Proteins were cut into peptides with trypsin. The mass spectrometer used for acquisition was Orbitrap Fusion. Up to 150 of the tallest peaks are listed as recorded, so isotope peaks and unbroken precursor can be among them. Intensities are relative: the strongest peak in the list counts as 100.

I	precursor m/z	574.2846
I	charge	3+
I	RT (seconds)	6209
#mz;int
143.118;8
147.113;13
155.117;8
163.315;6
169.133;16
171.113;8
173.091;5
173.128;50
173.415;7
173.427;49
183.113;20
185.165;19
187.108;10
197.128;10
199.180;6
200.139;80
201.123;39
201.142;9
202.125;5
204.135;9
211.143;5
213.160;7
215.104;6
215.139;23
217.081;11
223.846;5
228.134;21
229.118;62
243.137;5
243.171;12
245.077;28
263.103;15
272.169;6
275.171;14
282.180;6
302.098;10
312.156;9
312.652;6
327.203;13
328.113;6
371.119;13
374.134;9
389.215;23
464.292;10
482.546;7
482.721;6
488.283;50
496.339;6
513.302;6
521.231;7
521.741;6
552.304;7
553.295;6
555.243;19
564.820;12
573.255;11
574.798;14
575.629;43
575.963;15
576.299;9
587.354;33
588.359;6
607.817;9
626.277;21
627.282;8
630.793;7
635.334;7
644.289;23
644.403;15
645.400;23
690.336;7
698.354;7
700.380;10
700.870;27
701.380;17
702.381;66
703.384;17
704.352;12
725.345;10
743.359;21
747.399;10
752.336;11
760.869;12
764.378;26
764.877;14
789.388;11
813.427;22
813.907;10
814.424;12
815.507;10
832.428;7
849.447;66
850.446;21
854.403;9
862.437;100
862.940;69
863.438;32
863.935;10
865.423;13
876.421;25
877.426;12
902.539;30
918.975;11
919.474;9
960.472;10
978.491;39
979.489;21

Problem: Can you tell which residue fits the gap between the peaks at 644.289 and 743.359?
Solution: The gap comes to 99.070. The residue that fits is valine (V), residue mass 99.068.

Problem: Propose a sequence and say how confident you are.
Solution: SLDEGAAVEFDVVNGAK
Match confidence: 0.99

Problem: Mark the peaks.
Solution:
* 200.139 = y2-H2O
* 849.447 = y8
* 702.381 = y7
* 488.283 = y5
* 173.128 = a2
* 201.123 = b2
* 978.491 = y9
* 587.354 = y6
* 389.215 = y4
* 644.289 = b7
* 850.446 = y8 iso1
* 979.489 = y9 iso1
* 743.359 = b8
* 626.277 = b7-H2O
* 183.113 = b2-H2O
* 555.243 = b6-H2O
* 703.384 = y7 iso1
* 275.171 = y3
* 147.113 = y1
* 760.869 = y15(2+)
* 302.098 = internal-DEG
* 960.472 = y9-H2O
* 725.345 = b8-H2O
* 201.142 = y2-H2O iso1
* 627.282 = b7-H2O iso1
* 832.428 = y8-NH3
* 588.359 = y6 iso1
* 202.125 = b2 iso1

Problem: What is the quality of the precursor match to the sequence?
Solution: A theoretical m/z of 574.2845 puts the error at +0.2 ppm.